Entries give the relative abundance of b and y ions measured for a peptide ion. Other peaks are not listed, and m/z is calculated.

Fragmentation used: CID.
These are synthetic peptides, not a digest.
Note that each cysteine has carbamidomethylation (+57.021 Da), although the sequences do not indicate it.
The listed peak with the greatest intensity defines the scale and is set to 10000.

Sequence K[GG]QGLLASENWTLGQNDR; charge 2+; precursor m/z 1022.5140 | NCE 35
1869.909, Intensität 1100 "b16"
1801.883, Intensität 300 "y16"
1754.882, Intensität 200 "b15"
1673.824, Intensität 5601 "y15"
1640.839, Intensität 1300 "b14"
1616.803, Intensität 700 "y14"
1512.781, Intensität 500 "b13"
1503.719, Intensität 3899 "y13"
1455.759, Intensität 5498 "b12"
1390.635, Intensität 7998 "y12"
1342.675, Intensität 2400 "b11"
1319.597, Intensität 9702 "y11"
1241.627, Intensität 3401 "b10"
1232.565, Intensität 2400 "y10"
1103.523, Intensität 4500 "y9"
1055.548, Intensität 1300 "b9"
989.480, Intensität 4299 "y8"
941.505, Intensität 2500 "b8"
935.458, Intensität 400 "b16^2"
901.445, Intensität 700 "y16^2"
877.945, Intensität 500 "b15^2"
837.416, Intensität 600 "y15^2"
812.462, Intensität 1600 "b7"
803.401, Intensität 7500 "y7"
756.894, Intensität 400 "b13^2"
752.363, Intensität 300 "y13^2"
728.383, Intensität 600 "b12^2"
725.430, Intensität 5200 "b6"
702.353, Intensität 5498 "y6"
671.841, Intensität 200 "b11^2"
660.302, Intensität 200 "y11^2"
654.393, Intensität 3701 "b5"
621.317, Intensität 100 "b10^2"
616.786, Intensität 200 "y10^2"
589.269, Intensität 10000 "y5"
552.265, Intensität 300 "y9^2"
541.309, Intensität 2200 "b4"
532.247, Intensität 700 "y4"
528.278, Intensität 400 "b9^2"
495.244, Intensität 300 "y8^2"
471.256, Intensität 200 "b8^2"
428.225, Intensität 700 "b3"
404.189, Intensität 1100 "y3"
371.204, Intensität 1100 "b2"
290.146, Intensität 100 "y2"

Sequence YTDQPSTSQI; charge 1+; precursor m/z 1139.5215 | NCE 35
1008.427, Intensität 3601 "b9"
880.368, Intensität 1400 "b8"
875.411, Intensität 600 "y8"
793.336, Intensität 1300 "b7"
760.384, Intensität 700 "y7"
692.289, Intensität 600 "b6"
632.325, Intensität 10000 "y6"
605.257, Intensität 400 "b5"
508.204, Intensität 400 "b4"
448.240, Intensität 300 "y4"

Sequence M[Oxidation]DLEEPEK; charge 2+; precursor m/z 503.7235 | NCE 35
860.334, Intensität 1300 "b7"
859.404, Intensität 1300 "y7"
744.377, Intensität 6299 "y6"
634.239, Intensität 2900 "b5"
631.293, Intensität 10000 "y5"
430.206, Intensität 100 "y7^2"
376.154, Intensität 6602 "b3"
373.208, Intensität 7202 "y3"
372.692, Intensität 300 "y6^2"
276.155, Intensität 200 "y2"
263.070, Intensität 3999 "b2"
147.113, Intensität 300 "y1"

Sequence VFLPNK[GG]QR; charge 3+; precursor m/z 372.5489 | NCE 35
756.411, Intensität 200 "y5"
659.358, Intensität 200 "y4"
545.315, Intensität 300 "y3"
508.785, Intensität 1700 "y7^2"
457.281, Intensität 500 "b4"
435.251, Intensität 10000 "y6^2"
407.235, Intensität 200 "b6^2"
378.709, Intensität 1899 "y5^2"
360.228, Intensität 900 "b3"
330.183, Intensität 400 "y4^2"
303.178, Intensität 900 "y2"
273.161, Intensität 200 "y3^2"
247.144, Intensität 2100 "b2"
175.119, Intensität 300 "y1"

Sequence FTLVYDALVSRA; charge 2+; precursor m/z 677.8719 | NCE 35
1109.588, Intensität 400 "b10"
1106.620, Intensität 600 "y10"
1022.556, Intensität 1100 "b9"
993.536, Intensität 800 "y9"
923.487, Intensität 700 "b8"
894.468, Intensität 2500 "y8"
810.403, Intensität 300 "b7"
739.366, Intensität 300 "b6"
731.405, Intensität 900 "y7"
633.348, Intensität 7700 "b11^2"
624.339, Intensität 10000 "b5"
616.378, Intensität 600 "y6"
604.338, Intensität 200 "y11^2"
553.814, Intensität 400 "y10^2"
545.341, Intensität 600 "y5"
497.272, Intensität 100 "y9^2"
461.276, Intensität 700 "b4"
447.738, Intensität 200 "y8^2"
432.257, Intensität 1100 "y4"
362.207, Intensität 200 "b3"
333.188, Intensität 1000 "y3"
249.123, Intensität 200 "b2"
246.156, Intensität 200 "y2"

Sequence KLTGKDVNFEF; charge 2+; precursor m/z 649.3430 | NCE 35
1169.584, Intensität 2400 "y10"
1132.600, Intensität 600 "b10"
1056.500, Intensität 3799 "y9"
1003.557, Intensität 3401 "b9"
955.452, Intensität 1000 "y8"
898.430, Intensität 200 "y7"
856.489, Intensität 2600 "b8"
770.336, Intensität 100 "y6"
742.446, Intensität 2100 "b7"
643.377, Intensität 200 "b6"
585.295, Intensität 300 "y10^2"
566.803, Intensität 10000 "b10^2"
556.240, Intensität 300 "y4"
528.350, Intensität 1200 "b5"
502.282, Intensität 1100 "b9^2"
478.230, Intensität 200 "y8^2"
442.197, Intensität 600 "y3"
428.748, Intensität 200 "b8^2"
400.255, Intensität 300 "b4"
371.727, Intensität 200 "b7^2"
343.234, Intensität 700 "b3"
295.129, Intensität 300 "y2"
242.186, Intensität 800 "b2"

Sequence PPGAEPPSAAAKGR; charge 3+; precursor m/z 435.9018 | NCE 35
946.463, Intensität 625 "b11"
875.426, Intensität 625 "b10"
854.484, Intensität 1562 "y9"
804.389, Intensität 1875 "b9"
757.432, Intensität 625 "y8"
733.352, Intensität 1250 "b8"
660.379, Intensität 1875 "y7"
604.823, Intensität 7498 "y13^2"
573.347, Intensität 1875 "y6"
556.296, Intensität 5313 "y12^2"
549.267, Intensität 1875 "b6"
527.786, Intensität 937 "y11^2"
502.310, Intensität 4375 "y5"
492.267, Intensität 625 "y10^2"
452.214, Intensität 4062 "b5"
431.272, Intensität 4062 "y4"
427.746, Intensität 10000 "y9^2"
379.219, Intensität 1562 "y8^2"
360.235, Intensität 2813 "y3"
323.171, Intensität 625 "b4"
287.177, Intensität 1875 "y6^2"
252.134, Intensität 2187 "b3"
232.140, Intensität 1562 "y2"
216.140, Intensität 625 "y4^2"
195.113, Intensität 312 "b2"
175.119, Intensität 312 "y1"

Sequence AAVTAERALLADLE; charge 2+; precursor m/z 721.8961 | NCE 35
1295.732, Intensität 200 "b13"
1201.642, Intensität 200 "y11"
1182.648, Intensität 3101 "b12"
1100.595, Intensität 200 "y10"
1067.621, Intensität 10000 "b11"
1029.557, Intensität 300 "y9"
996.584, Intensität 8999 "b10"
900.515, Intensität 500 "y8"
883.500, Intensität 6401 "b9"
770.416, Intensität 1100 "b8"
744.414, Intensität 300 "y7"
699.378, Intensität 5400 "b7"
686.378, Intensität 2200 "y13^2"
673.377, Intensität 1400 "y6"
650.859, Intensität 400 "y12^2"
648.370, Intensität 7598 "b13^2"
601.325, Intensität 400 "y11^2"
591.828, Intensität 6001 "b12^2"
560.293, Intensität 3799 "y5"
543.277, Intensität 600 "b6"
534.314, Intensität 1200 "b11^2"
515.282, Intensität 200 "y9^2"
498.795, Intensität 1500 "b10^2"
447.209, Intensität 2800 "y4"
442.253, Intensität 100 "b9^2"
414.235, Intensität 200 "b5"
385.711, Intensität 300 "b8^2"
376.171, Intensität 2800 "y3"
343.198, Intensität 200 "b4"
261.145, Intensität 1100 "y2"

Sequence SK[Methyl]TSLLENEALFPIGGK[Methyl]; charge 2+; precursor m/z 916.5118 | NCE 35
1671.895, Intensität 300 "b16"
1614.874, Intensität 400 "b15"
1602.874, Intensität 2100 "y15"
1557.852, Intensität 1300 "b14"
1501.826, Intensität 1801 "y14"
1444.768, Intensität 100 "b13"
1414.794, Intensität 1100 "y13"
1347.715, Intensität 7700 "b12"
1301.710, Intensität 5200 "y12"
1200.647, Intensität 4299 "b11"
1188.626, Intensität 5498 "y11"
1087.563, Intensität 1700 "b10"
1059.583, Intensität 5601 "y10"
1016.526, Intensität 2200 "b9"
945.540, Intensität 1600 "y9"
887.483, Intensität 1300 "b8"
872.996, Intensität 700 "y16^2"
816.498, Intensität 3999 "y8"
801.940, Intensität 100 "y15^2"
773.440, Intensität 3301 "b7"
751.417, Intensität 100 "y14^2"
745.461, Intensität 2300 "y7"
674.361, Intensität 200 "b12^2"
644.398, Intensität 2400 "b6"
632.377, Intensität 5498 "y6"
544.285, Intensität 100 "b10^2"
531.314, Intensität 1700 "b5"
485.308, Intensität 10000 "y5"
473.274, Intensität 100 "y9^2"
444.245, Intensität 200 "b8^2"
418.230, Intensität 300 "b4"
388.255, Intensität 400 "y4"
331.198, Intensität 300 "b3"
275.171, Intensität 1000 "y3"

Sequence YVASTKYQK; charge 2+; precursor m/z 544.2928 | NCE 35
941.473, Intensität 800 "b8"
924.515, Intensität 300 "y8"
825.446, Intensität 10000 "y7"
813.414, Intensität 300 "b7"
754.409, Intensität 2200 "y6"
667.377, Intensität 900 "y5"
650.351, Intensität 400 "b6"
566.330, Intensität 400 "y4"
522.256, Intensität 700 "b5"
471.240, Intensität 200 "b8^2"
462.761, Intensität 1400 "y8^2"
438.235, Intensität 900 "y3"
421.208, Intensität 200 "b4"
413.227, Intensität 4399 "y7^2"
377.708, Intensität 200 "y6^2"
334.176, Intensität 900 "b3"
275.171, Intensität 100 "y2"
263.139, Intensität 3000 "b2"